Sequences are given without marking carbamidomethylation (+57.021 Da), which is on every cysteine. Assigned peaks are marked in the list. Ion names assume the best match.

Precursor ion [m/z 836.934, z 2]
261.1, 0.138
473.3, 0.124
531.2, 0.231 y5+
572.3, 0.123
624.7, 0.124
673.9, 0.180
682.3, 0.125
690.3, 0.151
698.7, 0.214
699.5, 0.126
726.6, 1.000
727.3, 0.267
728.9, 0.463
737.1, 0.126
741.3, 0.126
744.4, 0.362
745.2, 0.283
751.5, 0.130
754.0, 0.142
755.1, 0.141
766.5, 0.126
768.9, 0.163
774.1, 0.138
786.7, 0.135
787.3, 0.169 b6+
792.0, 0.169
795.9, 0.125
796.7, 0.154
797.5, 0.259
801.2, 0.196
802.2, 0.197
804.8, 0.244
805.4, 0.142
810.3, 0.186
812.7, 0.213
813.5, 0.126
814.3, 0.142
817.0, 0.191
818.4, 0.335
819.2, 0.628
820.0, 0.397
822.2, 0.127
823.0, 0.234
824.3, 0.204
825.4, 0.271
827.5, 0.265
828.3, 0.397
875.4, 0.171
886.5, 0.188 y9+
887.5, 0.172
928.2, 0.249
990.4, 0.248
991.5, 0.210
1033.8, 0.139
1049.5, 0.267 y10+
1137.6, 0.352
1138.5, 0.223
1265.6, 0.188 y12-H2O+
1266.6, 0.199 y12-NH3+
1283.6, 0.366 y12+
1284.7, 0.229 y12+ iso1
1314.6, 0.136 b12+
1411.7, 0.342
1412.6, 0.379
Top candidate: YLLSM[+15.9949]YGNALGDLVK (confidence 0.99)
Chemical formula: C76H121N17O23S; Calculated monoisotopic mass: 1671.8542 Da; Share of listed intensity explained: 14%; Cleavages seen: 5 of 14; Neutral mass: 1671.853 Da; Stretches of unproven order: Y1-L3, S4-M5, G7-L10, G11-D12, L13-K15

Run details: Proteins were digested with trypsin. Which fragmentation method? CID. The fragment scans are low resolution (about ±0.5 m/z).